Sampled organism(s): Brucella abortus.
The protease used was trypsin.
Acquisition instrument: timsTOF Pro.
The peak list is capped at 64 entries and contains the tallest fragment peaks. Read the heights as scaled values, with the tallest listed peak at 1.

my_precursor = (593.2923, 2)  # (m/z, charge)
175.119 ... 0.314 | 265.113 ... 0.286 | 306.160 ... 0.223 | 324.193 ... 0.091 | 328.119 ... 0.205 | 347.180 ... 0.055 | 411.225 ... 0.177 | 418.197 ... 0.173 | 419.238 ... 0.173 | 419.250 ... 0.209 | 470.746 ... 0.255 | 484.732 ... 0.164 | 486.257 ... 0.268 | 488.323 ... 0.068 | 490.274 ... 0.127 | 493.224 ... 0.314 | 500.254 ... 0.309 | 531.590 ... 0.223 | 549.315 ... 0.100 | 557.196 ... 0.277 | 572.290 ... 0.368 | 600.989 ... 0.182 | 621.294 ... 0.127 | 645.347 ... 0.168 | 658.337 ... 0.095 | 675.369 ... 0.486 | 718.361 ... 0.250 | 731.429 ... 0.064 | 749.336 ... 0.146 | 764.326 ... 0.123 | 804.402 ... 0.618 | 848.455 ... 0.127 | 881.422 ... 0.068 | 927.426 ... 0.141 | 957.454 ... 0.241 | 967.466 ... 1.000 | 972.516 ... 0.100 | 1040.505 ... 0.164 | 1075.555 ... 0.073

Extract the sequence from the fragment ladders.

Precursor m/z 593.2923 at 2+ works out to 1184.570 Da neutral mass.

y ions, from the C-terminus, starting at water plus a proton (19.018):
y1 175.119: +156.101 = R
y2 306.160: +131.041 = M
y3 419.238: +113.078 = L/I
y5 675.369: +256.131 = tentatively Q + Q
y6 804.402: +129.033 = E
y7 967.466: +163.064 = Y
From the last y ion up to MH+: 218.11 = perhaps A + F (order unknown)

From these steps alone: <gap 218.11>YE<gap 256.131>LMR. Each L may be isoleucine.

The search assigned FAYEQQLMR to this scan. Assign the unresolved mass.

218.11: FA, 218.106 by calculation
256.131: QQ, 256.117 by calculation
The whole peptide comes to 1184.565 Da, against 1184.570 measured.

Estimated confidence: 99%
Labelled peaks: 967.466 -> y7, 804.402 -> y6, 675.369 -> y5, 175.119 -> y1, 306.160 -> y2, 419.238 -> y3, 749.336 -> b6-H2O, 658.337 -> y5-NH3